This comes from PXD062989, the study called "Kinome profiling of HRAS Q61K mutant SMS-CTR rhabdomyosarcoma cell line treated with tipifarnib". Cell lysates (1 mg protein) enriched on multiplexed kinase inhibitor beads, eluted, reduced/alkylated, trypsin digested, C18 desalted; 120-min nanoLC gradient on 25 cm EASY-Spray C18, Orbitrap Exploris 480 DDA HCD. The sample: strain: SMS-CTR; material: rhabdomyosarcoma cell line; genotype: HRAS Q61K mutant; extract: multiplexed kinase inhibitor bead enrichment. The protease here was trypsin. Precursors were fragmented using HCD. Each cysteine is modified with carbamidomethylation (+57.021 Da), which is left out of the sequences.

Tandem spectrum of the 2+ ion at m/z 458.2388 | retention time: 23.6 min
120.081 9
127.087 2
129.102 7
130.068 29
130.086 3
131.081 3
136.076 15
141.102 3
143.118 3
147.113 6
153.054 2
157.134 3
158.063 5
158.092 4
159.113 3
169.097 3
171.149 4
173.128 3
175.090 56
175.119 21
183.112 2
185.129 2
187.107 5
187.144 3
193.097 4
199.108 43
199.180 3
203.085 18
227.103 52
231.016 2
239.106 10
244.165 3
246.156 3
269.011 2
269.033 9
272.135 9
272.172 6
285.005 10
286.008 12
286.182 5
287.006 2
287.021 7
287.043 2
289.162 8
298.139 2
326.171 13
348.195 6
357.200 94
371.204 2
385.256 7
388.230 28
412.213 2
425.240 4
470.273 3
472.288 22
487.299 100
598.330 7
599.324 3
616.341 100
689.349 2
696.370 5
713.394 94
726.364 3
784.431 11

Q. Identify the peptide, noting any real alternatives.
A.
  MAPEVVNR | near certain, 99%

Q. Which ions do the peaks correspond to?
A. 141.10: int AP-CO, 158.09: y1-NH3, 169.10: int AP, 175.09: a2, 175.12: y1, 199.11: int PE-CO, 203.09: b2, 227.10: int PE, 272.14: y2-NH3, 289.16: y2, 298.14: int APE, 326.17: int PEV, 348.20: y6-H2O^2+, 357.20: y6^2+, 371.20: y3-NH3, 388.23: y3, 425.24: int PEVV, 470.27: y4-NH3, 487.30: y4, 598.33: y5-H2O, 616.34: y5, 696.37: y6-NH3, 713.39: y6, 784.43: y7

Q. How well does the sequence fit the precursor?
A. Error in ppm: -1.5 (calculated m/z 458.2395).

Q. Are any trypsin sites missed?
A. No site was missed.

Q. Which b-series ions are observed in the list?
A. b2.